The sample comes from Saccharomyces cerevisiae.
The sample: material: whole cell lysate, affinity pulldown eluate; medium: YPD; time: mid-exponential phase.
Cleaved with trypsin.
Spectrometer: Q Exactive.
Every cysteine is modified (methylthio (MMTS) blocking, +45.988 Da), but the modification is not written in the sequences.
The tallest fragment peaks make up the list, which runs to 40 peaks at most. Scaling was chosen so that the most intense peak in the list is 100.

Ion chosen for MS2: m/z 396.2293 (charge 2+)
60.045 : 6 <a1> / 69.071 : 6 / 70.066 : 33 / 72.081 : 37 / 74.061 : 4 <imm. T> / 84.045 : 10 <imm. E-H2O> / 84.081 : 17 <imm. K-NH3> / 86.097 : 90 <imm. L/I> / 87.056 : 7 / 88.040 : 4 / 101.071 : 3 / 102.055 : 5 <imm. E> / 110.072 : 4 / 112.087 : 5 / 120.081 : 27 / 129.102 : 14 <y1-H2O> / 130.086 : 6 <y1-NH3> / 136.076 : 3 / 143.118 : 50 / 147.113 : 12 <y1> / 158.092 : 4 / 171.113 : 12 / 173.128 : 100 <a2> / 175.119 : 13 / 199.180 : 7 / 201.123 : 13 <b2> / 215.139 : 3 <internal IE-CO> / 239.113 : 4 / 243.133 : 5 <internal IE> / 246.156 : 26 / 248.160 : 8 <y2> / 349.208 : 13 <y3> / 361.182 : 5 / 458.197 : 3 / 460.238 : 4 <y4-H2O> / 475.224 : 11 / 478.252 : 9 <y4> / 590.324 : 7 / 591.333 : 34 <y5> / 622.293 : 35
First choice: SIIETTK (very strong, 99%)
Modifications: none; Theoretical neutral mass: 790.4436 Da; Mass error: +0.5 ppm; Matched intensity: 54%; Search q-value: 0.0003; Measured neutral mass: 790.444 Da; Residues whose order the peaks leave open: S1-I2